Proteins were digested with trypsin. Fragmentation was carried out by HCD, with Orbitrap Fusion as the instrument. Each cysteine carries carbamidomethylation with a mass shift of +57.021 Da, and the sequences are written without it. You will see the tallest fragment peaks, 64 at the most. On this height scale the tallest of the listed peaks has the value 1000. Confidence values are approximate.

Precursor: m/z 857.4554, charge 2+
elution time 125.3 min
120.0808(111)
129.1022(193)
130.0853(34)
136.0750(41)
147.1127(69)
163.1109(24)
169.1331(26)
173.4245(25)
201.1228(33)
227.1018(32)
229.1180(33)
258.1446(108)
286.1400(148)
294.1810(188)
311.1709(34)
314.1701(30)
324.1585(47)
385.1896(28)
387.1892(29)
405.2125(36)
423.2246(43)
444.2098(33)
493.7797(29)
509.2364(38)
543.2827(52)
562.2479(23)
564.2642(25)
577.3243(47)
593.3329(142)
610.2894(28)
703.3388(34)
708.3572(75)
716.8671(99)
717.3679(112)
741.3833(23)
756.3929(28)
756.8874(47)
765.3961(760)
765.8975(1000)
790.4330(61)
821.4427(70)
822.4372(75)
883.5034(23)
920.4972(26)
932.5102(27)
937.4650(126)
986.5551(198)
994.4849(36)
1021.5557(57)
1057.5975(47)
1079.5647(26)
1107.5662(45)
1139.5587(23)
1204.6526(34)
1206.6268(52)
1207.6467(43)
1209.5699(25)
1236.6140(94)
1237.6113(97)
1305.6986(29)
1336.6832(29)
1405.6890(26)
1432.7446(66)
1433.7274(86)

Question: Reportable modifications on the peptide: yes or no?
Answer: Modifications to report: none.

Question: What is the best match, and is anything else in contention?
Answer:
#1 LAPPEGQTVLDGLEFK [firm, 99%]

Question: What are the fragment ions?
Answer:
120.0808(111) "F immonium"
129.1022(193) "y1-H2O"
130.0853(34) "y1-NH3"
136.0750(41) "unassigned"
147.1127(69) "y1"
163.1109(24) "unassigned"
169.1331(26) "unassigned"
173.4245(25) "unassigned"
201.1228(33) "unassigned"
227.1018(32) "unassigned"
229.1180(33) "unassigned"
258.1446(108) "unassigned"
286.1400(148) "LDG internal"
294.1810(188) "y2"
311.1709(34) "unassigned"
314.1701(30) "unassigned"
324.1585(47) "unassigned"
385.1896(28) "unassigned"
387.1892(29) "unassigned"
405.2125(36) "y3-H2O"
423.2246(43) "y3"
444.2098(33) "unassigned"
493.7797(29) "unassigned"
509.2364(38) "PPEGQ internal"
543.2827(52) "unassigned"
562.2479(23) "unassigned"
564.2642(25) "unassigned"
577.3243(47) "unassigned"
593.3329(142) "y5"
610.2894(28) "unassigned"
703.3388(34) "unassigned"
708.3572(75) "y6"
716.8671(99) "y13 2+"
717.3679(112) "y13 2+ isotope"
741.3833(23) "unassigned"
756.3929(28) "y14-H2O 2+"
756.8874(47) "y14-NH3 2+"
765.3961(760) "y14 2+"
765.8975(1000) "y14 2+ isotope"
790.4330(61) "unassigned"
821.4427(70) "y7"
822.4372(75) "unassigned"
883.5034(23) "unassigned"
920.4972(26) "y8"
932.5102(27) "unassigned"
937.4650(126) "unassigned"
986.5551(198) "unassigned"
994.4849(36) "unassigned"
1021.5557(57) "y9"
1057.5975(47) "unassigned"
1079.5647(26) "unassigned"
1107.5662(45) "unassigned"
1139.5587(23) "unassigned"
1204.6526(34) "unassigned"
1206.6268(52) "y11"
1207.6467(43) "unassigned"
1209.5699(25) "unassigned"
1236.6140(94) "unassigned"
1237.6113(97) "unassigned"
1305.6986(29) "unassigned"
1336.6832(29) "unassigned"
1405.6890(26) "unassigned"
1432.7446(66) "y13"
1433.7274(86) "unassigned"

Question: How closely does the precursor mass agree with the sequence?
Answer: That is an error of -1.3 ppm, since the calculated m/z is 857.4565.

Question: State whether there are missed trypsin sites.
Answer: None present.